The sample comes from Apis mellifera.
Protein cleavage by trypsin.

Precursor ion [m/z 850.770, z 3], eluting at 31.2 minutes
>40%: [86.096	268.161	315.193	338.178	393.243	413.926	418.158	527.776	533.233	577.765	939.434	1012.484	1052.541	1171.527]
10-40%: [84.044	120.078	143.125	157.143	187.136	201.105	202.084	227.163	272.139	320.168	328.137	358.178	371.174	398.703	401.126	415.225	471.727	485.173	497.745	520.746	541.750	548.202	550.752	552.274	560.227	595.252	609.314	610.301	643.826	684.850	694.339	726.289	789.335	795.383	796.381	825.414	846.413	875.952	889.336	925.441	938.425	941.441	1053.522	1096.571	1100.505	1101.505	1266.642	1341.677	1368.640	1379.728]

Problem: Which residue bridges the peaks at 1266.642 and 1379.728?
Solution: Subtraction gives 113.086, which matches the residue mass of leucine or isoleucine (L/I) (113.084).

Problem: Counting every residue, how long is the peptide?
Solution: Its length is 23 residues.

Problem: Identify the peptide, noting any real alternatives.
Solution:
1. SLHPMTQFSAAITILNSESEFVK	0.99

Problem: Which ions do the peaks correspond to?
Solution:
mz,ion
84.044,imm E-H2O
86.096,imm L/I
120.078,imm F
320.168,b3-H2O
338.178,b3
393.243,y3
418.158,int. NSES
471.727,b8++
541.750,b10-H2O++
550.752,b10++
577.765,b11-NH3++
609.314,y5
795.383,b7
939.434,y8
1052.541,y9
1100.505,b10
1171.527,b11
1266.642,y11
1368.640,b13-NH3
1379.728,y12

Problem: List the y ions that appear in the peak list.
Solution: y3, y5, y8, y9, y11 and y12.

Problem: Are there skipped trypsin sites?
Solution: Zero missed sites.

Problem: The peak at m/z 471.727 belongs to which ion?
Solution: The ion b8++ accounts for m/z 471.727: the first 8 residues (SLHPMTQF), charge 2+.